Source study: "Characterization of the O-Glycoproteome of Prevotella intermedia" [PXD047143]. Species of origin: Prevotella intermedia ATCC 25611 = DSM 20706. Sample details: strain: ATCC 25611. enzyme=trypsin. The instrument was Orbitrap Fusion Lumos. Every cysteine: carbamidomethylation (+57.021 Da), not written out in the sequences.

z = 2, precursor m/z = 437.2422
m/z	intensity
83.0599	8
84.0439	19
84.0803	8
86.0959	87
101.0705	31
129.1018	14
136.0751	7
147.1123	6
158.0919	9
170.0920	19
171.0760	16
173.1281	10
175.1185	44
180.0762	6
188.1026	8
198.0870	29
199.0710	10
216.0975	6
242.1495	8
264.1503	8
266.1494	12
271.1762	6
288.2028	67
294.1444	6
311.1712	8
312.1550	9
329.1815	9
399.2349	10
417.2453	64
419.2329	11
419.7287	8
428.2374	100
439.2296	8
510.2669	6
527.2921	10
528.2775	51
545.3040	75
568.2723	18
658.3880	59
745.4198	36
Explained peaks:
y1 +R: 175.12
y2 +L: 288.20
y3 +E: 417.25
y4 +Q: 545.30
y5 +L: 658.39
y6 +S: 745.42
b2 +QS: 216.10
b3 +L: 329.18
y1-NH3: 158.09
y2-NH3: 271.18
y3-H2O: 399.23
y4-H2O: 527.29
y4-NH3: 528.28
y4-H2O 2+: 264.15
b2-H2O: 198.09
b2-NH3: 199.07
b3-H2O: 311.17
b3-NH3: 312.16
b4-H2O: 439.23
b5-H2O: 568.27
a1: 101.07
a2: 188.10
p-H2O 2+: 428.24
internal LQ: 242.15
Imm-E-H2O: 84.04
Imm-L/I: 86.10
Top hit: QSLQELR, very high
Chemical formula: C36H64N12O13 | Calculated mass: 872.4716 Da | Cleavages seen: 6 of 6 | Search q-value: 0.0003 | Species: Prevotella intermedia | Neutral mass: 872.470 Da